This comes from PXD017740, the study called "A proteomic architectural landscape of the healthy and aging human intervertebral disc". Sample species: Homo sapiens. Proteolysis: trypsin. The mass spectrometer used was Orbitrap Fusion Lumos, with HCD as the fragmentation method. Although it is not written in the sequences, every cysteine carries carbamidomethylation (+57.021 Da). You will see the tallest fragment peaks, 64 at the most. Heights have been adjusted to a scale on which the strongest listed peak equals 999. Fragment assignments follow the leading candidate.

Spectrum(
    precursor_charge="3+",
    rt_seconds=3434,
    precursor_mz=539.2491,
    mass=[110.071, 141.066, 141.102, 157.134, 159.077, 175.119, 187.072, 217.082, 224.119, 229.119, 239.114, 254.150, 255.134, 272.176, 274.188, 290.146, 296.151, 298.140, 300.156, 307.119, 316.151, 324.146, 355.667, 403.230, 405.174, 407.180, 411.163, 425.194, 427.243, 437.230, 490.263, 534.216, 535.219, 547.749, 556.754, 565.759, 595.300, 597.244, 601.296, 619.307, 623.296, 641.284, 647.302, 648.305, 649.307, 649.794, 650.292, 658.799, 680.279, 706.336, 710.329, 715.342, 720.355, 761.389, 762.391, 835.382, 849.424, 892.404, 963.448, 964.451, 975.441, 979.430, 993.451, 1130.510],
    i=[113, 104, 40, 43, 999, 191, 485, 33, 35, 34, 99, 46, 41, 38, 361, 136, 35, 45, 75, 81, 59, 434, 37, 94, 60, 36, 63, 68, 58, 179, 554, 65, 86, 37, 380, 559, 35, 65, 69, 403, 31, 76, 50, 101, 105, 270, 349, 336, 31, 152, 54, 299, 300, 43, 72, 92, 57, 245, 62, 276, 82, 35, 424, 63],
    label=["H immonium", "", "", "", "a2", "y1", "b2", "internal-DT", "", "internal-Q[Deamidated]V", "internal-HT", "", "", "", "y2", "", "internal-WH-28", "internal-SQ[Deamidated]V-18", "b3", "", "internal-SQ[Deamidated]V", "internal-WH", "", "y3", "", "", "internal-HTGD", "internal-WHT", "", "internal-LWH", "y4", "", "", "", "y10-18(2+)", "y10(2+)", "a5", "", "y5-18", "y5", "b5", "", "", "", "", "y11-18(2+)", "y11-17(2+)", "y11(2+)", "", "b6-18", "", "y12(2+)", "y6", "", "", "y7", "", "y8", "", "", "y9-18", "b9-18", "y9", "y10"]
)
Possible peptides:
1) N[Deamidated]ALWHTGDTESQ[Deamidated]VR - secure, 98%
PTMs: deamidation on N1 and deamidation on Q12
Elemental formula: C68H102N20O26
Intensity explained: 81%
Cleavages seen: 12 of 13
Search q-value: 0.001
Protein: Cartilage oligomeric matrix protein (COMP, P49747)
Residues: 652-665
Species: Homo sapiens
Precursor neutral mass: 1614.725 Da
Residues the ladder does not order: N1-A2